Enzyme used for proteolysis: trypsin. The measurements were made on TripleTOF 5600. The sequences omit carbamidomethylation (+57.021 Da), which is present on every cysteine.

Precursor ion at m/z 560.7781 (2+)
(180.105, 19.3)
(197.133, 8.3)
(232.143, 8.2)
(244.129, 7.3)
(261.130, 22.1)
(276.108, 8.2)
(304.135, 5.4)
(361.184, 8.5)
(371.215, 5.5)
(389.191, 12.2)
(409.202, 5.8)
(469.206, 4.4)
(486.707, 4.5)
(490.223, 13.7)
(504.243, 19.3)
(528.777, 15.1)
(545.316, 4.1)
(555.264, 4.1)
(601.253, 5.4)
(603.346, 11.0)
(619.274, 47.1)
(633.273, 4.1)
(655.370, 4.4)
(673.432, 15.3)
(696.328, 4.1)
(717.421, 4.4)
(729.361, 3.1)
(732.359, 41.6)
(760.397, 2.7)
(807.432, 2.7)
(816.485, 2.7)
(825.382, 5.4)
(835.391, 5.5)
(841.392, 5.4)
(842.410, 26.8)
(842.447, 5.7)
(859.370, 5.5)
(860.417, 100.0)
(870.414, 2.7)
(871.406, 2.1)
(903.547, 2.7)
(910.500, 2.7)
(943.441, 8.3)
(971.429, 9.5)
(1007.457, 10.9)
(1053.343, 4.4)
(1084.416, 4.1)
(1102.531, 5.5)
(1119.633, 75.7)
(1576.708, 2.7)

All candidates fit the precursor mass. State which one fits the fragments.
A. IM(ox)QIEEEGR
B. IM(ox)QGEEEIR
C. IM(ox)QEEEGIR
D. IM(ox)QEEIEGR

A: IM(ox)QIEEEGR. b and y ion matches: 9 for A, 5 for B, 5 for C and 7 for D.

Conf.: 0.99
Peak labels:
860.417	y7
619.274	y5
732.359	y6
842.410	y7-18
261.130	b2
528.777	parent-64(2+)
490.223	y4
389.191	b3
1007.457	y8
361.184	y3
232.143	y2
601.253	y5-18
871.406	b7-18